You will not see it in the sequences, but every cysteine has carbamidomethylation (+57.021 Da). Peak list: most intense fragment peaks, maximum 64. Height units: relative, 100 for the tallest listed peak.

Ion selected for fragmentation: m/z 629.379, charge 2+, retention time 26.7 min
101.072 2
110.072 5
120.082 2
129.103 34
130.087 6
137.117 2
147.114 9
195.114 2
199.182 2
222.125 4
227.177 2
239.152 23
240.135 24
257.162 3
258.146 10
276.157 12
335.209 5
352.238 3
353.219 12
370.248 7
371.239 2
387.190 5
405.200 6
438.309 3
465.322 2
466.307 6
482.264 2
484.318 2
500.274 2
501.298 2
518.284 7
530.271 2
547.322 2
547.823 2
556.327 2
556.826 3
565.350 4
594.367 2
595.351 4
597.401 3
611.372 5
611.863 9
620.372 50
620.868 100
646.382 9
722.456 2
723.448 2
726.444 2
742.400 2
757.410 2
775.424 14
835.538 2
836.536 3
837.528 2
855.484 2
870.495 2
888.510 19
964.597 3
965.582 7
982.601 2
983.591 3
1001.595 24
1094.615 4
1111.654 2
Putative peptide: QKLLEKIEEK
Confidence in the match: high
Mods: none | Theoretical neutral mass: 1256.7340 Da | Matched intensity: 89% | Protein: Structural maintenance of chromosomes protein 3 (SMC3, Q9UQE7) | Position in protein: 331-340 | Neutral mass: 1256.743 Da
Matched peaks:
ion	m/z
y_1	147.11
y_2	276.16
y_3	405.20
y_4	518.28
y_5	646.38
y_6	775.42
y_7	888.51
y_8	1001.60
y_8²⁺	501.30
y_9²⁺	565.35
b_2	257.16
b_3	370.25
b_8	982.60
b_9	1111.65
b_9²⁺	556.33
y_1-H2O	129.10
y_1-NH3	130.09
y_2-H2O	258.15
y_3-H2O	387.19
y_4-H2O	500.27
y_6-H2O	757.41
y_7-H2O	870.50
y_8-H2O	983.59
b_2-H2O	239.15
b_2-NH3	240.14
b_3-H2O	352.24
b_3-NH3	353.22
b_4-H2O	465.32
b_4-NH3	466.31
b_5-H2O	594.37
b_5-NH3	595.35
b_6-H2O	722.46
b_6-NH3	723.45
b_7-H2O	835.54
b_7-NH3	836.54
b_8-H2O	964.60
b_8-NH3	965.58
b_9-NH3	1094.62
b_9-H2O²⁺	547.32
a_1	101.07
p-H2O²⁺	620.37
p-NH3²⁺	620.87
internal LL-CO	199.18
internal LL	227.18
internal KLLE	484.32
b_9-H2O²⁺ M+1	547.82

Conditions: The biological material was derived from Homo sapiens. Recorded for this sample: extract: whole proteome; method: triplex SILAC (light/medium/heavy), basic reversed-phase fractionation, Q Exactive; silac mix: light DMSO, medium lenalidomide 1 uM, heavy lenalidomide 10 uM; fraction: 16. The enzyme used for digestion was trypsin. Note that fragmentation was by HCD.